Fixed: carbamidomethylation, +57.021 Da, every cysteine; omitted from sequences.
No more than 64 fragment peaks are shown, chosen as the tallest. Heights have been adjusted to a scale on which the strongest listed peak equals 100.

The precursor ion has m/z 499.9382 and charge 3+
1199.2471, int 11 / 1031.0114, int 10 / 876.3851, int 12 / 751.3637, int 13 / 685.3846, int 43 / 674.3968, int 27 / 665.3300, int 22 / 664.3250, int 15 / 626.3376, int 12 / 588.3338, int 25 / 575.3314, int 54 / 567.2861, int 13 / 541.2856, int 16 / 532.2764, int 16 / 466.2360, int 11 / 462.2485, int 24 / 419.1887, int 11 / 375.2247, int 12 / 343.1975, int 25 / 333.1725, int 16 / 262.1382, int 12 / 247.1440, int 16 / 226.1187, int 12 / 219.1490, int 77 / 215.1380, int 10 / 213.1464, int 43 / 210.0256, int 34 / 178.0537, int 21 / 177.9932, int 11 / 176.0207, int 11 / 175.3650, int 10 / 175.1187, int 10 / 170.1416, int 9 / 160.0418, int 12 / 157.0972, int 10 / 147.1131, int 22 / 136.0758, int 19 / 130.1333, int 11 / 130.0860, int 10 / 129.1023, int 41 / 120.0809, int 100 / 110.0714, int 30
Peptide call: FVIGHSATPGGVLDK (very high, 99%)
Modifications: none
Formula: C68H108N18O20
Precursor mass error: -4.0 ppm
Explained intensity: 51%
Bonds covered: 7 of 14
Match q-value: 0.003
Precursor neutral mass: 1496.793 Da
Peak annotations: 147.1131 [y1]; 262.1382 [y2]; 375.2247 [y3]; 588.3338 [y6]; 685.3846 [y7]; 343.1975 [y7 2+]; 541.2856 [y11 2+]; 626.3376 [y13 2+]; 247.1440 [b2]; 129.1023 [y1-H2O]; 130.0860 [y1-NH3]; 532.2764 [y11-H2O 2+]; 219.1490 [a2]; 157.0972 [internal GV]; 110.0714 [immonium H]; 120.0809 [immonium F]

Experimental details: The origin of the sample is Arabidopsis thaliana. Recorded for this sample: material: flowers, immunoprecipitated. Proteolysis was carried out with trypsin. What were the spectra measured on? Q Exactive.